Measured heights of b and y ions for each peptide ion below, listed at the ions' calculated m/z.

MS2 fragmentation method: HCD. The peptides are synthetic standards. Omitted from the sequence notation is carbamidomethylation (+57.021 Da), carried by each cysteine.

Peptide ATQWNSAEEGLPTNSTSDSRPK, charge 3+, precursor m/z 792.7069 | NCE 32
- 147.11 (0.9) "y1"
- 173.09 (8.9) "b2"
- 244.17 (5.9) "y2"
- 301.15 (8.6) "b3"
- 395.71 (1.4) "y7(2+)"
- 400.27 (1.5) "y3"
- 487.23 (5.1) "b4"
- 487.30 (28.0) "y4"
- 496.24 (4.4) "y9(2+)"
- 546.77 (4.2) "y10(2+)"
- 595.29 (69.4) "y11(2+)"
- 601.27 (3.0) "b5"
- 602.33 (5.1) "y5"
- 651.84 (5.3) "y12(2+)"
- 680.35 (6.3) "y13(2+)"
- 688.30 (1.5) "b6"
- 689.36 (14.1) "y6"
- 744.87 (7.5) "y14(2+)"
- 790.41 (12.0) "y7"
- 809.39 (9.2) "y15(2+)"
- 844.91 (9.3) "y16(2+)"
- 877.44 (16.8) "y8"
- 888.42 (18.1) "y17(2+)"
- 945.45 (18.8) "y18(2+)"
- 991.48 (17.5) "y9"
- 1038.49 (22.9) "y19(2+)"
- 1074.45 (3.2) "b10"
- 1092.53 (10.0) "y10"
- 1102.51 (4.5) "y20(2+)"
- 1189.58 (100.0) "y11"
- 1302.66 (2.6) "y12"
- 1359.69 (10.0) "y13"
- 1488.73 (3.9) "y14"
- 1617.77 (3.1) "y15"

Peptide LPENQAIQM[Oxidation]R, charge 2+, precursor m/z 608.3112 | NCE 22
- 175.12 (2.8) "y1"
- 211.14 (6.5) "b2"
- 322.15 (4.1) "y2"
- 340.19 (6.1) "b3"
- 438.72 (0.9) "y7(2+)"
- 450.21 (17.4) "y3"
- 454.23 (4.1) "b4"
- 503.24 (5.0) "y8(2+)"
- 551.77 (100.0) "y9(2+)"
- 563.30 (10.5) "y4"
- 582.29 (8.3) "b5"
- 634.33 (15.0) "y5"
- 653.33 (5.6) "b6"
- 762.39 (6.6) "y6"
- 766.41 (6.1) "b7"
- 876.44 (8.6) "y7"
- 894.47 (1.9) "b8"
- 1005.48 (11.3) "y8"
- 1041.50 (1.0) "b9"
- 1102.53 (1.9) "y9"

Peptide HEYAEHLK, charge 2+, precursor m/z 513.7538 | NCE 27
- 147.11 (22.6) "y1"
- 260.20 (26.0) "y2"
- 267.11 (100.0) "b2"
- 384.16 (98.3) "b6(2+)"
- 397.26 (18.9) "y3"
- 430.17 (8.4) "b3"
- 440.70 (33.6) "b7(2+)"
- 501.21 (11.6) "b4"
- 526.30 (7.9) "y4"
- 597.34 (10.2) "y5"
- 630.25 (22.4) "b5"
- 760.40 (95.3) "y6"
- 767.31 (42.5) "b6"
- 880.39 (13.1) "b7"
- 889.44 (72.7) "y7"

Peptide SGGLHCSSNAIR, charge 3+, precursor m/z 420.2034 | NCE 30
- 145.06 (35.0) "b2"
- 175.12 (35.9) "y1"
- 202.08 (6.4) "b3"
- 226.62 (1.0) "b5(2+)"
- 288.20 (22.4) "y2"
- 359.24 (39.4) "y3"
- 404.19 (1.7) "y7(2+)"
- 452.23 (5.4) "b5"
- 472.72 (100.0) "y8(2+)"
- 473.28 (36.7) "y4"
- 529.26 (11.8) "y9(2+)"
- 557.77 (26.4) "y10(2+)"
- 560.32 (25.1) "y5"
- 586.29 (72.7) "y11(2+)"
- 612.26 (1.4) "b6"
- 647.35 (49.1) "y6"
- 699.29 (6.1) "b7"
- 786.32 (3.0) "b8"
- 807.38 (96.4) "y7"
- 900.36 (1.2) "b9"
- 944.44 (15.6) "y8"

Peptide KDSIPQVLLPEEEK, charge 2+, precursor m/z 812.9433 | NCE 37
- 147.11 (18.7) "y1"
- 244.13 (35.1) "b2"
- 276.16 (7.0) "y2"
- 331.16 (10.6) "b3"
- 384.72 (0.7) "b7(2+)"
- 405.20 (10.1) "y3"
- 444.25 (7.6) "b4"
- 534.24 (4.7) "y4"
- 541.30 (0.5) "b5"
- 591.32 (1.4) "y10(2+)"
- 631.29 (100.0) "y5"
- 669.36 (2.6) "b6"
- 744.38 (18.1) "y6"
- 768.43 (3.7) "b7"
- 857.46 (9.2) "y7"
- 881.51 (4.1) "b8"
- 956.53 (5.5) "y8"
- 994.59 (3.4) "b9"
- 1084.59 (1.8) "y9"
- 1181.64 (18.4) "y10"

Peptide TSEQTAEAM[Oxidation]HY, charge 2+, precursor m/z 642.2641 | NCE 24
- 182.08 (1.0) "y1"
- 189.09 (31.4) "b2"
- 318.13 (19.1) "b3"
- 319.14 (16.6) "y2"
- 369.15 (0.7) "y6(2+)"
- 419.67 (3.5) "y7(2+)"
- 446.19 (44.8) "b4"
- 466.18 (18.1) "y3"
- 483.70 (13.8) "y8(2+)"
- 537.21 (62.0) "y4"
- 547.24 (31.5) "b5"
- 548.22 (58.0) "y9(2+)"
- 551.73 (12.7) "b10(2+)"
- 591.74 (20.4) "y10(2+)"
- 618.27 (18.8) "b6"
- 666.26 (69.7) "y5"
- 737.29 (84.2) "y6"
- 747.32 (15.9) "b7"
- 818.35 (4.8) "b8"
- 838.34 (100.0) "y7"
- 965.39 (3.4) "b9"
- 966.40 (44.9) "y8"
- 1095.44 (25.7) "y9"
- 1102.45 (1.1) "b10"
- 1182.47 (3.4) "y10"

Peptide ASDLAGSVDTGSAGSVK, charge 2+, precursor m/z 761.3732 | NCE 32
- 147.11 (4.2) "y1"
- 159.08 (4.3) "b2"
- 246.18 (3.0) "y2"
- 274.10 (61.0) "b3"
- 333.21 (3.1) "y3"
- 387.19 (21.1) "b4"
- 390.23 (13.6) "y4"
- 458.22 (9.2) "b5"
- 461.27 (9.8) "y5"
- 515.25 (2.2) "b6"
- 548.30 (7.6) "y6"
- 602.28 (2.5) "b7"
- 605.33 (13.0) "y7"
- 706.37 (29.4) "y8"
- 821.40 (40.4) "y9"
- 920.47 (23.2) "y10"
- 1007.50 (23.4) "y11"
- 1064.52 (100.0) "y12"
- 1135.56 (52.4) "y13"
- 1248.64 (2.6) "y14"
- 1363.67 (1.8) "y15"

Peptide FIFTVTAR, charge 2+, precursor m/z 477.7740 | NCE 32
- 175.12 (11.4) "y1"
- 246.16 (1.5) "y2"
- 261.16 (17.3) "b2"
- 347.20 (6.9) "y3"
- 347.70 (0.5) "y6(2+)"
- 408.23 (0.7) "b3"
- 446.27 (12.9) "y4"
- 509.28 (0.3) "b4"
- 547.32 (26.7) "y5"
- 694.39 (100.0) "y6"
- 807.47 (4.7) "y7"

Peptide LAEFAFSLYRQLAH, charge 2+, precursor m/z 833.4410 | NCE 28
- 156.08 (100.0) "y1"
- 185.13 (21.1) "b2"
- 227.11 (37.9) "y2"
- 314.17 (25.0) "b3"
- 340.20 (6.6) "y3"
- 461.24 (9.2) "b4"
- 468.26 (3.5) "y4"
- 494.27 (1.0) "y8(2+)"
- 532.28 (11.9) "b5"
- 567.81 (5.3) "y9(2+)"
- 599.82 (2.9) "b10(2+)"
- 603.32 (6.3) "y10(2+)"
- 624.36 (11.0) "y5"
- 663.85 (7.3) "b11(2+)"
- 676.86 (20.0) "y11(2+)"
- 679.34 (4.9) "b6"
- 720.39 (3.8) "b12(2+)"
- 741.38 (21.9) "y12(2+)"
- 755.91 (2.5) "b13(2+)"
- 766.38 (2.9) "b7"
- 776.90 (11.5) "y13(2+)"
- 787.42 (19.4) "y6"
- 879.46 (1.6) "b8"
- 900.51 (11.4) "y7"
- 987.54 (33.1) "y8"
- 1134.61 (33.0) "y9"
- 1198.63 (5.1) "b10"
- 1205.64 (21.1) "y10"
- 1326.68 (8.2) "b11"
- 1352.71 (7.7) "y11"
- 1439.77 (18.8) "b12"
- 1481.75 (3.0) "y12"
- 1510.81 (48.7) "b13"
- 1552.79 (0.9) "y13"